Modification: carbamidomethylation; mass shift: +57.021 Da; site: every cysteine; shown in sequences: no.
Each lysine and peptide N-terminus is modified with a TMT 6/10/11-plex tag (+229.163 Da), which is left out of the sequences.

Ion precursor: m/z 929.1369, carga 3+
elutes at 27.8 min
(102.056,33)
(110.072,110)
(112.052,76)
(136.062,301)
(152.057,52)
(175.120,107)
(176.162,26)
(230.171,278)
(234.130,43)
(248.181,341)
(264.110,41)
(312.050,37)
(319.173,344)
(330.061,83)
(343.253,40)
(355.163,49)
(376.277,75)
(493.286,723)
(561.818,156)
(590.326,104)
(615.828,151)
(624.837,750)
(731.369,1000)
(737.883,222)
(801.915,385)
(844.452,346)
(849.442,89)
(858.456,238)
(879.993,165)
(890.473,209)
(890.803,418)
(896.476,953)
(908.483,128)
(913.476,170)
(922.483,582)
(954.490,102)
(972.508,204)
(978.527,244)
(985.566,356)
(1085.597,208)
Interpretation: ARVVNTDHGS[Phospho]PEQLQIPVTDSGR 0.99
Mods: phosphorylation on S10
Monoisotopic mass: 2784.3759 Da
Cleavages seen: 9 of 22
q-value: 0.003
Protein: Splicing regulator SDE2 (SDE2, Q6IQ49)
Location: 269-291
Identified fragments:
175.120 y1
319.173 y3
731.369 y7
844.452 y8
972.508 y9
1085.597 y10
985.566 b7
493.286 b7++
561.818 b8++
590.326 b9++
624.837 b10-H3PO4++
737.883 b12-H3PO4++
801.915 b13-H3PO4++
858.456 b14-H3PO4++
922.483 b15-H3PO4++
896.476 p-H3PO4+++
355.163 int PEQ
102.056 imm E
110.072 imm H
230.171 whole tag

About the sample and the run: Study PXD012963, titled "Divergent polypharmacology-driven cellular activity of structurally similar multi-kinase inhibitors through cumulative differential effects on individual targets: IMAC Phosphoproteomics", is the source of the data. The material is from Homo sapiens. The study compares two structurally related multi-kinase inhibitors, foretinib and cabozantinib, in lung cancer cells to explain their different anticancer activity. This dataset holds IMAC phosphoproteomics of H1155 cells treated with either drug or DMSO in duplicate, with all six samples combined in one TMT 6-plex pool and split into fractions. Sample details: strain: NCI-H1155; material: cells; health: lung cancer cell line; dose: 1 µM; time: 3 h; extract: IMAC phosphopeptide enrichment; tmt channels: DMSO vehicle, foretinib, cabozantinib (duplicates each). Digestion enzyme: trypsin. MS used: Q Exactive.